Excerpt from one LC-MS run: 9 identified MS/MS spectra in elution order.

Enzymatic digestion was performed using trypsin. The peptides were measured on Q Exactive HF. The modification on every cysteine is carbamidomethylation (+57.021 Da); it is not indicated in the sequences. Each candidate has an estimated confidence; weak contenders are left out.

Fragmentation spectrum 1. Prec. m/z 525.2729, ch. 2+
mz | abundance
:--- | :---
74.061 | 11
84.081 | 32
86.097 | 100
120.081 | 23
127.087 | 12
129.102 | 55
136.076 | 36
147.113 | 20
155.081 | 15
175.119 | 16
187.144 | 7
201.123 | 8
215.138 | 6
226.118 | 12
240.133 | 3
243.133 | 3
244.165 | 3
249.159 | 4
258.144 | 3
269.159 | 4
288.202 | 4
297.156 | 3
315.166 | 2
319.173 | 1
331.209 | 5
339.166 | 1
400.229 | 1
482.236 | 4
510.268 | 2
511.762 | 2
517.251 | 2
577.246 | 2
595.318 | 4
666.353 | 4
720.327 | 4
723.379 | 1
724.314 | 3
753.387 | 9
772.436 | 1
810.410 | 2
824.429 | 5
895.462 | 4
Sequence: GPAASALYGSR
Assignment confidence: almost certain, 99%
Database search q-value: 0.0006
Annotation: immonium L/I at 86.097, immonium Y at 136.076, y1 at 175.119, b2 at 155.081, a2 at 127.087, b3 at 226.118, y7 at 753.387, y8 at 824.429, y6 at 666.353, y9 at 895.462, y5 at 595.318, a4 at 269.159, y4 at 482.236, int. PAA at 240.133, b4 at 297.156, y3 at 319.173

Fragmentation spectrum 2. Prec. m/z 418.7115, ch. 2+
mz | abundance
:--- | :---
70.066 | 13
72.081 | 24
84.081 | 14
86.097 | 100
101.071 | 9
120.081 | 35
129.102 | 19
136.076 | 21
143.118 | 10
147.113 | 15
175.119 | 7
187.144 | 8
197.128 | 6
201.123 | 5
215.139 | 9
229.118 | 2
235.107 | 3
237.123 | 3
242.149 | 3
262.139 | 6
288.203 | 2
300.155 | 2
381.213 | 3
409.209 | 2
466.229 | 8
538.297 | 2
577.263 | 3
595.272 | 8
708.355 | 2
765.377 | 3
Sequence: AGLEGFDK
Assignment confidence: almost certain, 99%
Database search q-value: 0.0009
Annotation: immonium L/I at 86.097, immonium F at 120.081, y1-H2O at 129.102, y1 at 147.113, immonium K-NH3 at 84.081, a2 at 101.071, y4 at 466.229, y5 at 595.272, y2 at 262.139, b3 at 242.149, y7 at 765.377, y5-H2O at 577.263, y6 at 708.355, y3 at 409.209, int. GLE at 300.155

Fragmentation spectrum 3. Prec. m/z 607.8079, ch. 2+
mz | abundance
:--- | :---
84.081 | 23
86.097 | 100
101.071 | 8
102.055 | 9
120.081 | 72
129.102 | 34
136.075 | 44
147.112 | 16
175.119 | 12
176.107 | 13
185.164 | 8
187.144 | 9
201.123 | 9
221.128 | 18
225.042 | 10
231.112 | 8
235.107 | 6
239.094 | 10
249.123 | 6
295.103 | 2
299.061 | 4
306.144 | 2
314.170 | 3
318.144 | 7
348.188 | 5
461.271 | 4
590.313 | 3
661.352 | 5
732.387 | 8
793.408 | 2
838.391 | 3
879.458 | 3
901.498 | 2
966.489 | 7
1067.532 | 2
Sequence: FTSFAAELNSK
Assignment confidence: almost certain, 99%
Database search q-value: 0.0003
Annotation: immonium L/I at 86.097, immonium F at 120.081, y1-H2O at 129.102, immonium K-NH3 at 84.081, a2 at 221.128, y1 at 147.112, immonium E at 102.055, y7 at 732.387, b2-H2O at 231.112, y9 at 966.489, b3-H2O at 318.144, b2 at 249.123, int. SF at 235.107, y6 at 661.352, y3 at 348.188, y4 at 461.271, y8 at 879.458, y5 at 590.313, int. AEL at 314.170, int. SFA at 306.144, y10 at 1067.532

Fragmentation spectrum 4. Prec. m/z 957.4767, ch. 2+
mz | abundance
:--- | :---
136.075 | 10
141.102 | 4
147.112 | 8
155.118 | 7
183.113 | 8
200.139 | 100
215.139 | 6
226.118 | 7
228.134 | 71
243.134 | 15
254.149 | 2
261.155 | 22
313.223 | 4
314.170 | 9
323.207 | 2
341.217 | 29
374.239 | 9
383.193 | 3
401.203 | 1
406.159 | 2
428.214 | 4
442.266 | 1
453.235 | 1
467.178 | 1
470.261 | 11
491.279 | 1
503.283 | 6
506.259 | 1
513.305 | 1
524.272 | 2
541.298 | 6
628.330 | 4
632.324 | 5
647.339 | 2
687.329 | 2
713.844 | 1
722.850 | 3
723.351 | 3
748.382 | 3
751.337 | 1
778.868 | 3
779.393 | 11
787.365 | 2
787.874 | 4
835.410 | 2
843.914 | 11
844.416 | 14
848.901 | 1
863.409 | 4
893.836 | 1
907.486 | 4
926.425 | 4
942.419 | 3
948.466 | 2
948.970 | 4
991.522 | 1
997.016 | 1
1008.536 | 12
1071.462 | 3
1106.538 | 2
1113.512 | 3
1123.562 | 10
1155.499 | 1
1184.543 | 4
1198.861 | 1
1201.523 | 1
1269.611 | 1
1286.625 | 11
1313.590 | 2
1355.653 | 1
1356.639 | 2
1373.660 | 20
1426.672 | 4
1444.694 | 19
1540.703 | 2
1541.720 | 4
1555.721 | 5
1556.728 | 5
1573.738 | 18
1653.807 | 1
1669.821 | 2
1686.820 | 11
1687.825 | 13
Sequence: NILEASYDTKFEEINK
Assignment confidence: almost certain, 99%
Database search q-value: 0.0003
Annotation: a2 at 200.139, b2 at 228.134, b3 at 341.217, y2 at 261.155, y11 at 1373.660, y12 at 1444.694, y13 at 1573.738, int. LE at 243.134, y14 2+ isotope at 844.416, y14 isotope at 1687.825, y8 at 1008.536, y14 at 1686.820, b4 at 470.261, y10 at 1286.625, y14 2+ at 843.914, y6 at 779.393, y9 at 1123.562, immonium Y at 136.075, int. LEA at 314.170, y3 at 374.239, y1 at 147.112, y4 at 503.283, b5 at 541.298, int. LE-CO at 215.139, y13-H2O isotope at 1556.728, y5 at 632.324, y13-H2O at 1555.721, a3 at 313.223, y12-H2O at 1426.672, parent-NH3 2+ at 948.970, y7 at 907.486, b6 at 628.330, y12 2+ isotope at 723.351, y12 2+ at 722.850, b3-H2O at 323.207, int. FEE at 406.159, b13 at 1540.703, b5-NH3 at 524.272, y9-NH3 at 1106.538, parent-H2O 2+ at 948.466, y11-NH3 at 1356.639, y13 2+ at 787.365, y11 2+ at 687.329, b4-NH3 at 453.235, b14 at 1653.807, y11-H2O at 1355.653, int. LEAS at 401.203, int. SYDT at 467.178, a4 at 442.266, y12-H2O 2+ at 713.844, a5 at 513.305, int. TKFE at 506.259

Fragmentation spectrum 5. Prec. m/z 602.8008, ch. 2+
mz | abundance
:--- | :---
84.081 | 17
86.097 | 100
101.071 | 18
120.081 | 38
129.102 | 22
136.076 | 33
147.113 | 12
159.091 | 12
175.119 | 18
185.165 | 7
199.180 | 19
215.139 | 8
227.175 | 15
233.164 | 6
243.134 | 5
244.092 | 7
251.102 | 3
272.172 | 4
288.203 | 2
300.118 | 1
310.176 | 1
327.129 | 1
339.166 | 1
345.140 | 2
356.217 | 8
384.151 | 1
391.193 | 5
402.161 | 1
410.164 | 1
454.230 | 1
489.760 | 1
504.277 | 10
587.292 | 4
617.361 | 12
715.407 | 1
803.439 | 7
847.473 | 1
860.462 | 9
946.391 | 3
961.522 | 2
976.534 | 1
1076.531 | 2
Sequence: GADTGWLLTDR
Assignment confidence: almost certain, 99%
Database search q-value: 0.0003
Annotation: immonium L/I at 86.097, int. LL-CO at 199.180, a2 at 101.071, y1 at 175.119, int. LL at 227.175, y5 at 617.361, immonium W at 159.091, y4 at 504.277, y7 at 860.462, int. LT at 215.139, y6 at 803.439, b3 at 244.092, y3 at 391.193, b4 at 345.140, y9 at 1076.531, b5 at 402.161, b4-H2O at 327.129, b5-H2O at 384.151

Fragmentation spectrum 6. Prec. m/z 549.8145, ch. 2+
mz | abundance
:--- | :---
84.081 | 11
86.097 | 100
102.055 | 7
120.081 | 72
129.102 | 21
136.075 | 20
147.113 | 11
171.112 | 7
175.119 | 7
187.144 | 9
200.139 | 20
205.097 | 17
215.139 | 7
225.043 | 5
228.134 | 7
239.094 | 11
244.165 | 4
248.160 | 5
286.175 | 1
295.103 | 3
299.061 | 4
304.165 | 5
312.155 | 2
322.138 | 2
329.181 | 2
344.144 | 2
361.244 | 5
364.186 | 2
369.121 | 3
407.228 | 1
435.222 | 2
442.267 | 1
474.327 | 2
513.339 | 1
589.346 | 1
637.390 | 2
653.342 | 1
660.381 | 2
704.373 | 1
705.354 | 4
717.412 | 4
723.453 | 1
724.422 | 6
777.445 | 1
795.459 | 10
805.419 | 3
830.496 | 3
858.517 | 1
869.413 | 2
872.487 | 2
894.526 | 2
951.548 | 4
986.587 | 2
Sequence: FGVASYLLTK
Assignment confidence: almost certain, 99%
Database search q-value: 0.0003
Annotation: immonium L/I at 86.097, immonium F at 120.081, y1-H2O at 129.102, immonium Y at 136.075, b2 at 205.097, y1 at 147.113, immonium K-NH3 at 84.081, y7 at 795.459, int. LT-CO at 187.144, int. VA at 171.112, int. GVA at 228.134, int. LT at 215.139, y6 at 724.422, y2 at 248.160, y3 at 361.244, b3 at 304.165, y9 at 951.548, int. ASY at 322.138, int. SYL at 364.186, int. ASYL at 435.222, y4 at 474.327, y5 at 637.390, y8 at 894.526, y7-H2O at 777.445

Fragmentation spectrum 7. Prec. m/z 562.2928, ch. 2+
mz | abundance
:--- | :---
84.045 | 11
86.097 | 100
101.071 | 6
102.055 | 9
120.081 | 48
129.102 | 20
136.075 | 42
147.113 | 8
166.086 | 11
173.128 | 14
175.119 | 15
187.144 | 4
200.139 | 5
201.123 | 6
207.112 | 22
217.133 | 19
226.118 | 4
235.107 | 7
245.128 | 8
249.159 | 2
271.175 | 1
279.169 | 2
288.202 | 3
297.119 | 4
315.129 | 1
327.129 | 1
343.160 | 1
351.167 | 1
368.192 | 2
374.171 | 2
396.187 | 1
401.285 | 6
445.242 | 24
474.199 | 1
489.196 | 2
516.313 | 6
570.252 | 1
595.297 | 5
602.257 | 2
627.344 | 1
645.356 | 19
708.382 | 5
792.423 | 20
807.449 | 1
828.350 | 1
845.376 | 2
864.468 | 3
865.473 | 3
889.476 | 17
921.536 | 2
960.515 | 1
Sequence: YAPFEDILR
Assignment confidence: almost certain, 99%
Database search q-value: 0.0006
Annotation: immonium L/I at 86.097, immonium F at 120.081, immonium Y at 136.075, y7 2+ at 445.242, a2 at 207.112, y6 at 792.423, int. PF-CO at 217.133, y5 at 645.356, y7 at 889.476, y1 at 175.119, immonium E-H2O at 84.045, immonium E at 102.055, int. PF at 245.128, b2 at 235.107, y3 at 401.285, y4 at 516.313, y2 at 288.202, int. PFED at 489.196, int. PFE at 374.171, y2-NH3 at 271.175, y8 at 960.515, y5-H2O at 627.344

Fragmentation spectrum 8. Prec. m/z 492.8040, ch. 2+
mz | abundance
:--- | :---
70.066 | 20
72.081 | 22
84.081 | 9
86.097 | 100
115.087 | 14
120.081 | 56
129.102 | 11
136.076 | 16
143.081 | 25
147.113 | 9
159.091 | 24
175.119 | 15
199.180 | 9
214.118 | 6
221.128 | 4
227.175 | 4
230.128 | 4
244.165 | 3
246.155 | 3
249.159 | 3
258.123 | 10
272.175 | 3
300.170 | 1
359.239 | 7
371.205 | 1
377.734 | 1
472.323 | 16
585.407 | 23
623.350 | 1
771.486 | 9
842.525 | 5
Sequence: AAAWLLLAR
Assignment confidence: almost certain, 99%
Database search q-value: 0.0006
Annotation: immonium L/I at 86.097, b2 at 143.081, immonium W at 159.091, y5 at 585.407, y4 at 472.323, y1 at 175.119, a2 at 115.087, int. AW at 258.123, y6 at 771.486, int. LL-CO at 199.180, y3 at 359.239, b3 at 214.118, y7 at 842.525, int. LL at 227.175, int. AW-CO at 230.128, y2 at 246.155, int. WL-CO at 272.175, int. WL at 300.170, int. AWL at 371.205, y6-NH3 2+ at 377.734

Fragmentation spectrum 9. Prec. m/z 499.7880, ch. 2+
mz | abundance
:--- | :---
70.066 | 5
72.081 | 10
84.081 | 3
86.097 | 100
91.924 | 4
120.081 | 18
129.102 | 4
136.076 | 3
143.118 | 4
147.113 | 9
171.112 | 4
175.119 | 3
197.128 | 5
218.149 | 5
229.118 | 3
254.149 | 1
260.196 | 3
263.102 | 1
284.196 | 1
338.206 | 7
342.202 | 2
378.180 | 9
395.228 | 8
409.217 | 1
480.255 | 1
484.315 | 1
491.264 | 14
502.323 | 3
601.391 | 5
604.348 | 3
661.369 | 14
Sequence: (-17.03)-QLLGLICAK
Assignment confidence: almost certain, 99%
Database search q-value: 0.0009
Annotation: immonium L/I at 86.097, y6 at 661.369, y4 at 491.264, y1 at 147.113, y3 at 378.180, b4 at 395.228, b3 at 338.206, y2 at 218.149, a2 at 197.128, y1-H2O at 129.102, int. LG-CO at 143.118, int. LG at 171.112, immonium K-NH3 at 84.081, y5 at 604.348, int. LLG at 284.196